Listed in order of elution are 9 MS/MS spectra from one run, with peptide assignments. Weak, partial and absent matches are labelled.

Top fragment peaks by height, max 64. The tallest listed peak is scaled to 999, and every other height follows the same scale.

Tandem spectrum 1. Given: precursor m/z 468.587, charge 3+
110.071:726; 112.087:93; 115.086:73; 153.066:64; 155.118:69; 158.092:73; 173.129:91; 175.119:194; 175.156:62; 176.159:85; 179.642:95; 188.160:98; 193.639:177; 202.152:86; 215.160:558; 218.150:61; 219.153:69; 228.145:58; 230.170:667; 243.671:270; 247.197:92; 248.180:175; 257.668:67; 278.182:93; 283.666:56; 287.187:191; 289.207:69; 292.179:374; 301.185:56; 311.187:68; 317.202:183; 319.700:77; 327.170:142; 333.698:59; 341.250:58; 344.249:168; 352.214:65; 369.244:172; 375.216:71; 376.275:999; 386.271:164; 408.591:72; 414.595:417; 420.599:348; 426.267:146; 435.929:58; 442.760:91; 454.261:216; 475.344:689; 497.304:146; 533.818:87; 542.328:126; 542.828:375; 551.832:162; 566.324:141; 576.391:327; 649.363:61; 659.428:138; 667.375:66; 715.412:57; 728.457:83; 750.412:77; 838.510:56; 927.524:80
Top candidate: [TMT6plex]-RQS[Phospho]M[Oxidation]TVK[TMT6plex]
Match probability: 99%
Calculated monoisotopic mass: 1402.7409 Da | Bonds covered: 5 of 6
Ions assigned:
110.071:726 none; 112.087:93 immonium R-NH3; 115.086:73 none; 153.066:64 none; 155.118:69 none; 158.092:73 none; 173.129:91 none; 175.119:194 none; 175.156:62 none; 176.159:85 none; 179.642:95 none; 188.160:98 none; 193.639:177 b1++; 202.152:86 none; 215.160:558 none; 218.150:61 none; 219.153:69 none; 228.145:58 none; 230.170:667 intact tag; 243.671:270 none; 247.197:92 none; 248.180:175 none; 257.668:67 b2++; 278.182:93 none; 283.666:56 none; 287.187:191 none; 289.207:69 none; 292.179:374 b3-H3PO4++; 301.185:56 none; 311.187:68 none; 317.202:183 none; 319.700:77 none; 327.170:142 none; 333.698:59 none; 341.250:58 none; 344.249:168 none; 352.214:65 none; 369.244:172 none; 375.216:71 none; 376.275:999 y1+; 386.271:164 b1+; 408.591:72 none; 414.595:417 none; 420.599:348 none; 426.267:146 none; 435.929:58 parent-H3PO4+++; 442.760:91 none; 454.261:216 none; 475.344:689 y2+; 497.304:146 b2-NH3+; 533.818:87 none; 542.328:126 none; 542.828:375 none; 551.832:162 none; 566.324:141 none; 576.391:327 y3+; 649.363:61 none; 659.428:138 y4-CH4SO+; 667.375:66 none; 715.412:57 none; 728.457:83 none; 750.412:77 none; 838.510:56 none; 927.524:80 none

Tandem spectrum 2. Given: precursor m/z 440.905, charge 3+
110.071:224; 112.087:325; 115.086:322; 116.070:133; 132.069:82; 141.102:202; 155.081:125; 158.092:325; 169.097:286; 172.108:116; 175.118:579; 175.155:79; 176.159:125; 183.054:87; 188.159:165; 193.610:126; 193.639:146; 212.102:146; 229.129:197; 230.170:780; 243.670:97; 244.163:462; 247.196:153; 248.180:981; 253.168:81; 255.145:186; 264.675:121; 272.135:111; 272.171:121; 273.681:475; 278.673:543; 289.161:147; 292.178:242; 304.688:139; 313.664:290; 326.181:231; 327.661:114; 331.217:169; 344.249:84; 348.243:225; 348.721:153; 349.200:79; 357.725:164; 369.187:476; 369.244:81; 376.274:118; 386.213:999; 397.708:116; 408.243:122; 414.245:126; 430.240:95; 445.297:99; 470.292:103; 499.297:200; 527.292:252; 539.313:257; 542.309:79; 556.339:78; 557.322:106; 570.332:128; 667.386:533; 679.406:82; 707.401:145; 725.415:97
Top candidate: [TMT6plex]-TRS[Phospho]PALPGGR
Match probability: 99%
Calculated monoisotopic mass: 1319.6914 Da | Bonds covered: 8 of 9
Ions assigned:
110.071:224 none; 112.087:325 immonium R-NH3; 115.086:322 none; 116.070:133 none; 132.069:82 none; 141.102:202 none; 155.081:125 none; 158.092:325 y1-NH3+; 169.097:286 none; 172.108:116 none; 175.118:579 y1+; 175.155:79 none; 176.159:125 none; 183.054:87 none; 188.159:165 none; 193.610:126 y4++; 193.639:146 none; 212.102:146 int(PGG); 229.129:197 none; 230.170:780 intact tag; 243.670:97 none; 244.163:462 b2++; 247.196:153 none; 248.180:981 none; 253.168:81 none; 255.145:186 none; 264.675:121 none; 272.135:111 y3-NH3+; 272.171:121 none; 273.681:475 none; 278.673:543 b3-H3PO4++; 289.161:147 y3+; 292.178:242 none; 304.688:139 none; 313.664:290 none; 326.181:231 none; 327.661:114 b3++; 331.217:169 b1+; 344.249:84 none; 348.243:225 none; 348.721:153 none; 349.200:79 none; 357.725:164 none; 369.187:476 y4-NH3+; 369.244:81 none; 376.274:118 none; 386.213:999 y4+; 397.708:116 none; 408.243:122 parent-H3PO4+++; 414.245:126 none; 430.240:95 none; 445.297:99 none; 470.292:103 b2-NH3+; 499.297:200 y5+; 527.292:252 none; 539.313:257 none; 542.309:79 none; 556.339:78 b3-H3PO4+; 557.322:106 none; 570.332:128 y6+; 667.386:533 y7+; 679.406:82 none; 707.401:145 none; 725.415:97 none

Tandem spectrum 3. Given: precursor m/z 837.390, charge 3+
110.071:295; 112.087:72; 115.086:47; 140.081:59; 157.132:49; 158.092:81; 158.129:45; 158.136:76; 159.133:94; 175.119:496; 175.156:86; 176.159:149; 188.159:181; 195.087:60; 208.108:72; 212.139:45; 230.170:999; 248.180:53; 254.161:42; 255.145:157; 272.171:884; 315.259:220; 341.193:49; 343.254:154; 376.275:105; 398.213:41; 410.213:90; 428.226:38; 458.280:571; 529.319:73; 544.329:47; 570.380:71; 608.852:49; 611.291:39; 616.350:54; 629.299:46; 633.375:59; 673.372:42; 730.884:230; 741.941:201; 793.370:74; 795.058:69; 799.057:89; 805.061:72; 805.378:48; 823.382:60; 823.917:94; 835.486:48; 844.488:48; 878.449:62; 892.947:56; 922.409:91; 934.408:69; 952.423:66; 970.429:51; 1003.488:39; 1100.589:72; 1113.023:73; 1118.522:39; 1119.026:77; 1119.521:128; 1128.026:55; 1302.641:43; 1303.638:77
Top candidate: [TMT6plex]-IDASK[TMT6plex]NEEDEGHSNSS[Phospho]PR
Match probability: 95%
Calculated monoisotopic mass: 2509.1488 Da | Bonds covered: 11 of 17
Ions assigned:
110.071:295 immonium H; 112.087:72 immonium R-NH3; 115.086:47 none; 140.081:59 none; 157.132:49 none; 158.092:81 y1-NH3+; 158.129:45 none; 158.136:76 none; 159.133:94 none; 175.119:496 y1+; 175.156:86 none; 176.159:149 none; 188.159:181 none; 195.087:60 int(GH); 208.108:72 none; 212.139:45 none; 230.170:999 intact tag; 248.180:53 none; 254.161:42 y2-H2O+; 255.145:157 y2-NH3+; 272.171:884 y2+; 315.259:220 a1+; 341.193:49 y3-H3PO4+; 343.254:154 b1+; 376.275:105 none; 398.213:41 none; 410.213:90 none; 428.226:38 y4-H3PO4+; 458.280:571 b2+; 529.319:73 b3+; 544.329:47 b6++; 570.380:71 none; 608.852:49 b7++; 611.291:39 none; 616.350:54 b4+; 629.299:46 y6-H3PO4+; 633.375:59 none; 673.372:42 b8++; 730.884:230 b9++; 741.941:201 none; 793.370:74 none; 795.058:69 none; 799.057:89 none; 805.061:72 none; 805.378:48 none; 823.382:60 y8-H3PO4+; 823.917:94 b11++; 835.486:48 none; 844.488:48 none; 878.449:62 none; 892.947:56 none; 922.409:91 none; 934.408:69 none; 952.423:66 y9-H3PO4+; 970.429:51 none; 1003.488:39 none; 1100.589:72 none; 1113.023:73 none; 1118.522:39 none; 1119.026:77 none; 1119.521:128 none; 1128.026:55 none; 1302.641:43 none; 1303.638:77 none

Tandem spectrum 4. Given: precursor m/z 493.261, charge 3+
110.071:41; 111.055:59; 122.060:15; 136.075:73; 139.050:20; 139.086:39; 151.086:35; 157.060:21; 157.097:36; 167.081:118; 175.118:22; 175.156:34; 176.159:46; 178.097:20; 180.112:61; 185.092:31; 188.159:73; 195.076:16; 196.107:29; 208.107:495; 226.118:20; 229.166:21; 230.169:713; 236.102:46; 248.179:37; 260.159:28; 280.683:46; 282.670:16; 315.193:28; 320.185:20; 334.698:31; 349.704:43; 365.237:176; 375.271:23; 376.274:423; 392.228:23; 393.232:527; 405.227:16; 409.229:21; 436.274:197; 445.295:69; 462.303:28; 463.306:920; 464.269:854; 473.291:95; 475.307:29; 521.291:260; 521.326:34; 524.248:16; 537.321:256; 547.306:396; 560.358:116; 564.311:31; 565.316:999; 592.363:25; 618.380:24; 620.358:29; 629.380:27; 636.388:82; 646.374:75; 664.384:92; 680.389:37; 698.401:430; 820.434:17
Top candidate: [TMT6plex]-YATVSS[Phospho]PSK[TMT6plex]
Match probability: 90%
Other possibilities: [TMT6plex]-YATVS[Phospho]SPSK[TMT6plex] [5%]
The peaks do not settle the modification site.
Calculated monoisotopic mass: 1476.7631 Da | Bonds covered: 7 of 8
Ions assigned (top candidate):
110.071:41 none; 111.055:59 none; 122.060:15 none; 136.075:73 immonium Y; 139.050:20 none; 139.086:39 none; 151.086:35 none; 157.060:21 none; 157.097:36 int(PS-CO); 167.081:118 int(PS-H2O); 175.118:22 none; 175.156:34 none; 176.159:46 none; 178.097:20 none; 180.112:61 none; 185.092:31 int(PS); 188.159:73 none; 195.076:16 none; 196.107:29 none; 208.107:495 none; 226.118:20 none; 229.166:21 none; 230.169:713 intact tag; 236.102:46 none; 248.179:37 none; 260.159:28 none; 280.683:46 y3++; 282.670:16 none; 315.193:28 y4-H3PO4++; 320.185:20 none; 334.698:31 none; 349.704:43 none; 365.237:176 a1+; 375.271:23 none; 376.274:423 y1+; 392.228:23 none; 393.232:527 b1+; 405.227:16 none; 409.229:21 none; 436.274:197 a2+; 445.295:69 y2-H2O+; 462.303:28 none; 463.306:920 y2+; 464.269:854 b2+; 473.291:95 none; 475.307:29 none; 521.291:260 none; 521.326:34 none; 524.248:16 none; 537.321:256 a3+; 547.306:396 b3-H2O+; 560.358:116 y3+; 564.311:31 none; 565.316:999 b3+; 592.363:25 none; 618.380:24 none; 620.358:29 none; 629.380:27 y4-H3PO4+; 636.388:82 a4+; 646.374:75 b4-H2O+; 664.384:92 b4+; 680.389:37 none; 698.401:430 none; 820.434:17 b6-H3PO4+

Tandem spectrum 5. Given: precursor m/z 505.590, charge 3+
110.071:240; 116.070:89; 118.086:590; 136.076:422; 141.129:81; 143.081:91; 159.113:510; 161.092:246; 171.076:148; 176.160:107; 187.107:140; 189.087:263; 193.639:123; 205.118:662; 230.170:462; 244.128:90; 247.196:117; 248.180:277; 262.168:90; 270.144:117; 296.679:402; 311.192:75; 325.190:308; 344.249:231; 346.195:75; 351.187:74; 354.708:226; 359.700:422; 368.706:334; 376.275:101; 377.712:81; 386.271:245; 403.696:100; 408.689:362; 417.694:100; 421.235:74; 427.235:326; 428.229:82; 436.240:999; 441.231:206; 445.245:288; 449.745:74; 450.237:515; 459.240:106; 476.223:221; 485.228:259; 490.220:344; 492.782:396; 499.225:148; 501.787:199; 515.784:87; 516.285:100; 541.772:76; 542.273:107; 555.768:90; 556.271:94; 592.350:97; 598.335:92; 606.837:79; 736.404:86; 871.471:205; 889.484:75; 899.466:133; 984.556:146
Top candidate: [TMT6plex]-RHS[Phospho]GSYLVTSV
Match probability: 99%
Calculated monoisotopic mass: 1513.7493 Da | Bonds covered: 7 of 10
Ions assigned:
110.071:240 immonium H; 116.070:89 none; 118.086:590 y1+; 136.076:422 immonium Y; 141.129:81 none; 143.081:91 none; 159.113:510 none; 161.092:246 int(TS-CO); 171.076:148 int(TS-H2O); 176.160:107 none; 187.107:140 y2-H2O+; 189.087:263 int(TS); 193.639:123 b1++; 205.118:662 y2+; 230.170:462 intact tag; 244.128:90 none; 247.196:117 none; 248.180:277 none; 262.168:90 b2++; 270.144:117 none; 296.679:402 b3-H3PO4++; 311.192:75 none; 325.190:308 b4-H3PO4++; 344.249:231 none; 346.195:75 none; 351.187:74 none; 354.708:226 none; 359.700:422 none; 368.706:334 b5-H3PO4++; 376.275:101 none; 377.712:81 none; 386.271:245 b1+; 403.696:100 none; 408.689:362 b5-H2O++; 417.694:100 b5++; 421.235:74 none; 427.235:326 none; 428.229:82 none; 436.240:999 none; 441.231:206 none; 445.245:288 none; 449.745:74 none; 450.237:515 b6-H3PO4++; 459.240:106 none; 476.223:221 none; 485.228:259 none; 490.220:344 b6-H2O++; 492.782:396 none; 499.225:148 b6++; 501.787:199 none; 515.784:87 none; 516.285:100 none; 541.772:76 none; 542.273:107 none; 555.768:90 b7++; 556.271:94 b7++ M+1; 592.350:97 b3-H3PO4+; 598.335:92 none; 606.837:79 b9-H3PO4++; 736.404:86 b5-H3PO4+; 871.471:205 none; 889.484:75 none; 899.466:133 b6-H3PO4+; 984.556:146 none

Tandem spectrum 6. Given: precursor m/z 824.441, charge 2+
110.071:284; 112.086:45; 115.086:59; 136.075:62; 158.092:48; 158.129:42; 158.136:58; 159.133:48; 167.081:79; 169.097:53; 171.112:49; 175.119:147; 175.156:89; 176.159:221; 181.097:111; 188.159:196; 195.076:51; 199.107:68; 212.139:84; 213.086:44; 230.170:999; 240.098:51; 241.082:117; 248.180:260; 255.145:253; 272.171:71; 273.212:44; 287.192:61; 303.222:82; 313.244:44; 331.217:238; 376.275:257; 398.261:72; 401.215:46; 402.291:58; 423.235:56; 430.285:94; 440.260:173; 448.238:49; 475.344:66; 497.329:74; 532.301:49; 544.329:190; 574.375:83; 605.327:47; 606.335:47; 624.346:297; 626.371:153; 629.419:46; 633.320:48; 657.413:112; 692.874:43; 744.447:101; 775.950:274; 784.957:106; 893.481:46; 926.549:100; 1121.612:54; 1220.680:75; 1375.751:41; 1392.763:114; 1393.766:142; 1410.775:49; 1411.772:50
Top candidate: [TMT6plex]-TVNLSVT[Phospho]PSPAPR
Match probability: 90%
Calculated monoisotopic mass: 1646.8596 Da | Bonds covered: 9 of 12
Ions assigned:
110.071:284 none; 112.086:45 immonium R-NH3; 115.086:59 none; 136.075:62 none; 158.092:48 y1-NH3+; 158.129:42 none; 158.136:58 none; 159.133:48 none; 167.081:79 none; 169.097:53 none; 171.112:49 none; 175.119:147 y1+; 175.156:89 none; 176.159:221 none; 181.097:111 none; 188.159:196 none; 195.076:51 none; 199.107:68 none; 212.139:84 none; 213.086:44 none; 230.170:999 intact tag; 240.098:51 none; 241.082:117 none; 248.180:260 none; 255.145:253 y2-NH3+; 272.171:71 y2+; 273.212:44 none; 287.192:61 none; 303.222:82 a1+; 313.244:44 none; 331.217:238 b1+; 376.275:257 none; 398.261:72 none; 401.215:46 none; 402.291:58 a2+; 423.235:56 y4-NH3+; 430.285:94 b2+; 440.260:173 y4+; 448.238:49 none; 475.344:66 none; 497.329:74 none; 532.301:49 none; 544.329:190 b3+; 574.375:83 none; 605.327:47 none; 606.335:47 y6-H2O+; 624.346:297 y6+; 626.371:153 none; 629.419:46 a4+; 633.320:48 none; 657.413:112 b4+; 692.874:43 none; 744.447:101 b5+; 775.950:274 none; 784.957:106 none; 893.481:46 y9-H3PO4+; 926.549:100 b7-H3PO4+; 1121.612:54 none; 1220.680:75 none; 1375.751:41 none; 1392.763:114 none; 1393.766:142 none; 1410.775:49 none; 1411.772:50 none

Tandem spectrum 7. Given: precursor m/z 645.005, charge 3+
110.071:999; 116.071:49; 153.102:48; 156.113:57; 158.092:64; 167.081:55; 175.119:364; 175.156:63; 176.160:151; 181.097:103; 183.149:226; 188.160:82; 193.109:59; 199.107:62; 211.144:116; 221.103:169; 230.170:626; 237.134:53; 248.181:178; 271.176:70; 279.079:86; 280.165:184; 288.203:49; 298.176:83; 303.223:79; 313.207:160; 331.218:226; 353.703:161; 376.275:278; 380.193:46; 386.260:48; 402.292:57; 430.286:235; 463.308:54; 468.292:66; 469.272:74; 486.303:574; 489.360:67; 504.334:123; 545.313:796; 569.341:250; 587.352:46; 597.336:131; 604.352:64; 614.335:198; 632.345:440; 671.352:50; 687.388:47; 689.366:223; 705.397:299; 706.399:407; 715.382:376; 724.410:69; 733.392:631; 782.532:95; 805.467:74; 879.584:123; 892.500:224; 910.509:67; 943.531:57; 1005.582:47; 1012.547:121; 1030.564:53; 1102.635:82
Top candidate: [TMT6plex]-TVDSTPLSVHT[Phospho]PTLR
Match probability: 99%
Calculated monoisotopic mass: 1931.9920 Da | Bonds covered: 10 of 14
Ions assigned:
110.071:999 immonium H; 116.071:49 none; 153.102:48 none; 156.113:57 none; 158.092:64 y1-NH3+; 167.081:55 none; 175.119:364 y1+; 175.156:63 none; 176.160:151 none; 181.097:103 int(TP-H2O); 183.149:226 int(PL-CO); 188.160:82 none; 193.109:59 none; 199.107:62 int(TP); 211.144:116 int(PL); 221.103:169 none; 230.170:626 intact tag; 237.134:53 int(VH); 248.181:178 none; 271.176:70 y2-NH3+; 279.079:86 none; 280.165:184 int(PLS-H2O); 288.203:49 y2+; 298.176:83 int(PLS); 303.223:79 a1+; 313.207:160 none; 331.218:226 b1+; 353.703:161 y6-H3PO4++; 376.275:278 none; 380.193:46 none; 386.260:48 none; 402.292:57 a2+; 430.286:235 b2+; 463.308:54 none; 468.292:66 y4-H2O+; 469.272:74 y4-NH3+; 486.303:574 y4+; 489.360:67 none; 504.334:123 none; 545.313:796 b3+; 569.341:250 y5-H3PO4+; 587.352:46 none; 597.336:131 none; 604.352:64 a4+; 614.335:198 b4-H2O+; 632.345:440 b4+; 671.352:50 none; 687.388:47 none; 689.366:223 none; 705.397:299 a5+; 706.399:407 y6-H3PO4+; 715.382:376 b5-H2O+; 724.410:69 none; 733.392:631 b5+; 782.532:95 none; 805.467:74 y7-H3PO4+; 879.584:123 none; 892.500:224 y8-H3PO4+; 910.509:67 none; 943.531:57 b7+; 1005.582:47 y9-H3PO4+; 1012.547:121 b8-H2O+; 1030.564:53 b8+; 1102.635:82 y10-H3PO4+

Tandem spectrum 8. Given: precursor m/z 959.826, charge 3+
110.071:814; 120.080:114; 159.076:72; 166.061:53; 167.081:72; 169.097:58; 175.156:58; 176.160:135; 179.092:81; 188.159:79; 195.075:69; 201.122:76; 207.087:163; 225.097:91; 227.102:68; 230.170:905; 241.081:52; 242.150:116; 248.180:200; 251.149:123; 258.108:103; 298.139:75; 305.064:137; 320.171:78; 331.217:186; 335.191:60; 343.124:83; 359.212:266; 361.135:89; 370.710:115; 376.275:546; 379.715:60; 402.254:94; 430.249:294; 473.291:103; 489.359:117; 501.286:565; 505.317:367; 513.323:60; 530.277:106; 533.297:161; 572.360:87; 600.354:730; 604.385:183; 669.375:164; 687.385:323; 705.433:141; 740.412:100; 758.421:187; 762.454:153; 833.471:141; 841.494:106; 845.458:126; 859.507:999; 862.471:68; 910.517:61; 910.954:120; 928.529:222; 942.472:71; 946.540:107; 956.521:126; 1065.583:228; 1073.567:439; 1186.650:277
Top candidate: [TMT6plex]-EAAVSASDILQESAIHS[Phospho]PGTVEK[TMT6plex]
Match probability: 99%
Calculated monoisotopic mass: 2876.4574 Da | Bonds covered: 15 of 22
Ions assigned:
110.071:814 immonium H; 120.080:114 none; 159.076:72 int(SA); 166.061:53 none; 167.081:72 none; 169.097:58 none; 175.156:58 none; 176.160:135 none; 179.092:81 none; 188.159:79 none; 195.075:69 none; 201.122:76 int(TV); 207.087:163 none; 225.097:91 none; 227.102:68 none; 230.170:905 intact tag; 241.081:52 none; 242.150:116 int(LQ); 248.180:200 none; 251.149:123 int(IH); 258.108:103 int(QE); 298.139:75 none; 305.064:137 int(HS[Phospho]); 320.171:78 none; 331.217:186 a1+; 335.191:60 none; 343.124:83 none; 359.212:266 b1+; 361.135:89 int(SASD); 370.710:115 none; 376.275:546 y1+; 379.715:60 none; 402.254:94 a2+; 430.249:294 b2+; 473.291:103 a3+; 489.359:117 none; 501.286:565 b3+; 505.317:367 y2+; 513.323:60 none; 530.277:106 none; 533.297:161 y8-H3PO4++; 572.360:87 a4+; 600.354:730 b4+; 604.385:183 y3+; 669.375:164 b5-H2O+; 687.385:323 b5+; 705.433:141 y4+; 740.412:100 b6-H2O+; 758.421:187 b6+; 762.454:153 y5+; 833.471:141 none; 841.494:106 y6-H2O+; 845.458:126 b7+; 859.507:999 y6+; 862.471:68 none; 910.517:61 none; 910.954:120 none; 928.529:222 y7-H3PO4+; 942.472:71 b8-H2O+; 946.540:107 none; 956.521:126 none; 1065.583:228 y8-H3PO4+; 1073.567:439 b9+; 1186.650:277 b10+

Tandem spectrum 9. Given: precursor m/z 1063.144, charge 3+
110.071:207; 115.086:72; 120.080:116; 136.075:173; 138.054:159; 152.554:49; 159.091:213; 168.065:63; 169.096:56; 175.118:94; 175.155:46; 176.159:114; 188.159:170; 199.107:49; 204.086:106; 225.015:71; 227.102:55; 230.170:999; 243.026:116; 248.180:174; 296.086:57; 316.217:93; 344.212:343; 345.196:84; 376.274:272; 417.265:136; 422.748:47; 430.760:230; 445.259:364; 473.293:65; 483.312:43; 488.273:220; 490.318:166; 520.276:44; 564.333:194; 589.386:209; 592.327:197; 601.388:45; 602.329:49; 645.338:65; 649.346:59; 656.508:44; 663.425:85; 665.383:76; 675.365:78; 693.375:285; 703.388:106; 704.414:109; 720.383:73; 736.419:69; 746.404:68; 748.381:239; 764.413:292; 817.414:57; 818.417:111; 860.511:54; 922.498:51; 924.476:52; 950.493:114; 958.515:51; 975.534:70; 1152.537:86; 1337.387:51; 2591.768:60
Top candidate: [TMT6plex]-NTFTAWSDEES[Phospho]DYEIDDRDVNK[TMT6plex]
Match probability: 70%
Other possibilities: [TMT6plex]-NTFTAWS[Phospho]DEESDYEIDDRDVNK[TMT6plex] [20%]
The peaks do not settle the modification site.
Ions assigned (top candidate):
110.071:207 none; 115.086:72 none; 120.080:116 immonium F; 136.075:173 immonium Y; 138.054:159 none; 152.554:49 none; 159.091:213 immonium W; 168.065:63 none; 169.096:56 none; 175.118:94 none; 175.155:46 none; 176.159:114 none; 188.159:170 none; 199.107:49 none; 204.086:106 none; 225.015:71 none; 227.102:55 none; 230.170:999 intact tag; 243.026:116 none; 248.180:174 none; 296.086:57 none; 316.217:93 a1+; 344.212:343 b1+; 345.196:84 none; 376.274:272 y1+; 417.265:136 a2+; 422.748:47 none; 430.760:230 y5++; 445.259:364 b2+; 473.293:65 y2-NH3+; 483.312:43 none; 488.273:220 y6++; 490.318:166 y2+; 520.276:44 none; 564.333:194 a3+; 589.386:209 y3+; 592.327:197 b3+; 601.388:45 none; 602.329:49 y8++; 645.338:65 none; 649.346:59 none; 656.508:44 none; 663.425:85 none; 665.383:76 a4+; 675.365:78 b4-H2O+; 693.375:285 b4+; 703.388:106 none; 704.414:109 y4+; 720.383:73 none; 736.419:69 a5+; 746.404:68 b5-H2O+; 748.381:239 y10++; 764.413:292 b5+; 817.414:57 none; 818.417:111 none; 860.511:54 y5+; 922.498:51 a6+; 924.476:52 none; 950.493:114 b6+; 958.515:51 y6-NH3+; 975.534:70 y6+; 1152.537:86 none; 1337.387:51 none; 2591.768:60 none

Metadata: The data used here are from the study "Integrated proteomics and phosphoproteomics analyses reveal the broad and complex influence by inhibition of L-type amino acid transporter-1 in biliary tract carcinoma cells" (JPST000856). Source species: Homo sapiens. Four biliary tract cancer cell lines were treated with the LAT1-specific inhibitor JPH203 to examine changes in protein expression and phosphorylation signalling. Treated and control samples of each cell line were labelled with tandem mass tags and analysed as whole proteome and as IMAC-enriched phosphoproteome, each labelled set split into several fractions. Sample details: strain: KKU-100; material: biliary tract cancer cells; extract: IMAC phosphopeptide enrichment. Digestion of the proteins employed trypsin. The instrument in this experiment was Q Exactive.